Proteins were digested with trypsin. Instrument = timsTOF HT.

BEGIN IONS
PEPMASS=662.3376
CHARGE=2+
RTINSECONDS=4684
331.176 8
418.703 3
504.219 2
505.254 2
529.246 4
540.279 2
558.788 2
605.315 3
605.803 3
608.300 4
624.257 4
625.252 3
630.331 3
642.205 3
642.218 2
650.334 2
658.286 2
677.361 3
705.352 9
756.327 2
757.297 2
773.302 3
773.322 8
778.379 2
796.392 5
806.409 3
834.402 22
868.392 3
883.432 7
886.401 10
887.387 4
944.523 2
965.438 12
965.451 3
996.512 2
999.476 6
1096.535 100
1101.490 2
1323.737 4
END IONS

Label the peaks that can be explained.
y4+ = 529.246, y5+ = 658.286, y6+ = 773.322, y7+ = 886.401, y8+ = 999.476, y9+ = 1096.535, y10++ = 605.315, y7-H2O+ = 868.392

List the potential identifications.
NLPLIDEHEML
How sure: high, 99%

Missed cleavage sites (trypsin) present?
It has none.

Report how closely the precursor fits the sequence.
We calculate m/z 662.3343, so the error is +5.0 ppm.

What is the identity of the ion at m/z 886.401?
mz=886.401; ion=y7+; description=the last 7 residues (IDEHEML), charge 1+